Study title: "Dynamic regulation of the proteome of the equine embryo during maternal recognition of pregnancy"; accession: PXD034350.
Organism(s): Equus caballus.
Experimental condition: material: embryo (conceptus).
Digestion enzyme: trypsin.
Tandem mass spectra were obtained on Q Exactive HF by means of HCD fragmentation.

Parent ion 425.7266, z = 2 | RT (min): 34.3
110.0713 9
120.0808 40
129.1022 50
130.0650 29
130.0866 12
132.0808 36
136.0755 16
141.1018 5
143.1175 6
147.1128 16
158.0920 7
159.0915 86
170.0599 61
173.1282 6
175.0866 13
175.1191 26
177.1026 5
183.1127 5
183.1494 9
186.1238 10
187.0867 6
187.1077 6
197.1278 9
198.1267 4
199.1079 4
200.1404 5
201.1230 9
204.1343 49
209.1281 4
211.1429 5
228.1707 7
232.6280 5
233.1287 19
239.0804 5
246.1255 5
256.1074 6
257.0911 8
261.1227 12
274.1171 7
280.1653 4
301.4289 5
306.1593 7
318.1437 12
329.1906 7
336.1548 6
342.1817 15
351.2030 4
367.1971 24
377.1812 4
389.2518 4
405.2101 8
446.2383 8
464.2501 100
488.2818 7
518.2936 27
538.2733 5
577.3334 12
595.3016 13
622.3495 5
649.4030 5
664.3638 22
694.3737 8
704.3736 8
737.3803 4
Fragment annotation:
- y1, 147.1128
- y2, 204.1343
- y3, 367.1971
- y4, 464.2501
- y4++, 232.6280
- y5, 577.3334
- y6, 664.3638
- b2, 274.1171
- y1-H2O, 129.1022
- y1-NH3, 130.0866
- y2-H2O, 186.1238
- y2-NH3, 187.1077
- y4-H2O, 446.2383
- b2-H2O, 256.1074
- a2, 246.1255
- int PYG, 318.1437
- imm. Y, 136.0755
- imm. W, 159.0915
Sequence: WSLPYGK
Match confidence: almost certain, 99%
Also possible: n/a
Mods: none | Calculated monoisotopic mass: 849.4385 Da | Mass error: +0.2 ppm | Bonds covered: 6 of 6 | Protein: Sulfotransferase (CHST4, A0A3Q2HU28) | Location: 339-345 | Order taken from the database: none